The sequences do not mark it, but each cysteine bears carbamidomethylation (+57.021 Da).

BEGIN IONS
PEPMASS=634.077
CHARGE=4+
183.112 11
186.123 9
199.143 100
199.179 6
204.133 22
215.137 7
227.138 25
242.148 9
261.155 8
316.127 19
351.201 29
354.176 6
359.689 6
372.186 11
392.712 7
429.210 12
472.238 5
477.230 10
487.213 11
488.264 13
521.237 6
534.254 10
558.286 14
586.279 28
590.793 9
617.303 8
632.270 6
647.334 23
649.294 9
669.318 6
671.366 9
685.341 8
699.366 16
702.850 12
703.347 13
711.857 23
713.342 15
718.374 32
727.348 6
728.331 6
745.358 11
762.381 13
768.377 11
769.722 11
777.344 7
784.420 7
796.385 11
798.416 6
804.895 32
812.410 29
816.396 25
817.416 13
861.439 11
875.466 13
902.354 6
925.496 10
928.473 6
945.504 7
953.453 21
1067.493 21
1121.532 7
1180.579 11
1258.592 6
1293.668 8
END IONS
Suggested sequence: [+26.0157]-TVGGKEDVIWELLNHAQEHFGK
How sure: 0.75
Fragment ions: y2-H2O+ = 186.123; a2+ = 199.143; y2+ = 204.133; b2+ = 227.138; int WE = 316.127; y3+ = 351.201; int GGKE = 372.186; int IWE = 429.210; int KEDV = 472.238; y8++ = 477.230; y4+ = 488.264; y9++ = 534.254; y10++ = 590.793; y5+ = 617.303; y11++ = 647.334; y12-H2O++ = 702.850; y12-NH3++ = 703.347; y12++ = 711.857; b7+ = 713.342; y6-H2O+ = 727.348; y6-NH3+ = 728.331; y6+ = 745.358; y20+++ = 769.722; a8+ = 784.420; b21+++ = 796.385; y13++ = 804.895; b8+ = 812.410; y7+ = 816.396; y14++ = 861.439; b9+ = 925.496; y8+ = 953.453; y9+ = 1067.493; y10+ = 1180.579; y11+ = 1293.668

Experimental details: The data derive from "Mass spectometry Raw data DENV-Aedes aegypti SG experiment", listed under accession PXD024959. The study's record names Aedes aegypti and Dengue virus. Protease for the digest: trypsin.